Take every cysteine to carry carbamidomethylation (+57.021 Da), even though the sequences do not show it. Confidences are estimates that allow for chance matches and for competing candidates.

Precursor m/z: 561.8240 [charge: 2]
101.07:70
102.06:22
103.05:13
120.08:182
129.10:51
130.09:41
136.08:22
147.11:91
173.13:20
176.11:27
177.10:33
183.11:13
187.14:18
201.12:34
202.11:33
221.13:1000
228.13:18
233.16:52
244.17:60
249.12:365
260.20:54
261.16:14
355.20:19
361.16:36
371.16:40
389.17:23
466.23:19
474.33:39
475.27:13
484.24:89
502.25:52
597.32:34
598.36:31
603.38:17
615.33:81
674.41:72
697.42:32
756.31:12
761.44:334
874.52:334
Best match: TFISAETLIK [secure]
Formula: C52H87N11O16 | Calculated mass: 1121.6332 Da | Share of listed intensity explained: 79% | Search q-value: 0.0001
Fragment annotation: imm E (102.06), imm F (120.08), y1-18 (129.10), y1-17 (130.09), y1 (147.11), internal-IS-28 (173.13), internal-IS-18 (183.11), internal-IS (201.12), a2 (221.13), internal-FI-28 (233.16), b2 (249.12), y2 (260.20), internal-FI (261.16), internal-SAET (389.17), y4 (474.33), y5 (603.38), y6 (674.41), y7 (761.44), y8 (874.52)

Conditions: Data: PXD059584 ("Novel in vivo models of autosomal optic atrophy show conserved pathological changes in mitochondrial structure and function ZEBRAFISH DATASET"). The analysed material came from Danio rerio. The sample: material: larval heads. Digestion protease: trypsin. MS instrument: Q Exactive. Note that fragments of known charge are reported as if singly charged.